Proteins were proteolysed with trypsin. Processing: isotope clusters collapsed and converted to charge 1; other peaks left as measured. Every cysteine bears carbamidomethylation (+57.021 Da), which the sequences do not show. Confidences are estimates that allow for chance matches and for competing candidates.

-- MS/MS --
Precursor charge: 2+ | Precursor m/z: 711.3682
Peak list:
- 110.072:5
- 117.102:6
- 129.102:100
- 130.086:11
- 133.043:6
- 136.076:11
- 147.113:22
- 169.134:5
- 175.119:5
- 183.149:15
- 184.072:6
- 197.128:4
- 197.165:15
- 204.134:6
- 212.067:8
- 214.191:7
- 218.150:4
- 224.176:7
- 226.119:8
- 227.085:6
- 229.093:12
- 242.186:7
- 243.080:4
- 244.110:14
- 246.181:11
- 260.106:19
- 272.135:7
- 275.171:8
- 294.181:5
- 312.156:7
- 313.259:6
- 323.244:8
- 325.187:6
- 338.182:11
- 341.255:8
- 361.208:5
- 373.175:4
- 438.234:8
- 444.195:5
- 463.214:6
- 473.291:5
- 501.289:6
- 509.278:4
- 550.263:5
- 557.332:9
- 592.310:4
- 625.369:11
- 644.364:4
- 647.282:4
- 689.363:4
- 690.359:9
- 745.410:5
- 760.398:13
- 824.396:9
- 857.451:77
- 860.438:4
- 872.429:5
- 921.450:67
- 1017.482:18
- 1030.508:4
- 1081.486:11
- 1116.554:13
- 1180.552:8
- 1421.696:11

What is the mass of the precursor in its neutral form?
1420.722 Da = 2 × (m/z − 1.00728).

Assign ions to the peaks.
129.102 [y1-18]; 130.086 [y1-17]; 133.043 [Imm-C(cam)]; 136.076 [Imm-Y]; 147.113 [y1]; 214.191 [a2]; 218.150 [y2]; 224.176 [b2-18]; 242.186 [b2]; 275.171 [y3]; 313.259 [a3]; 323.244 [b3-18]; 341.255 [b3]; 438.234 [y4]; 473.291 [a4]; 501.289 [b4]; 592.310 [y6-64]; 647.282 [int(PPAM[+15.9949]AY)]; 760.398 [y8-64]; 824.396 [y8]; 857.451 [y9-64]; 921.450 [y9]; 1017.482 [y10-64]; 1081.486 [y10]; 1116.554 [y11-64]; 1180.552 [y11]

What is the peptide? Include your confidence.
KIVCPPAM[+15.9949]AYGAK
Confidence in the match: almost certain
Alternative assignments: none

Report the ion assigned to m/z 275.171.
The m/z 275.171 peak is y3, meaning the last 3 residues (GAK), charge 1+.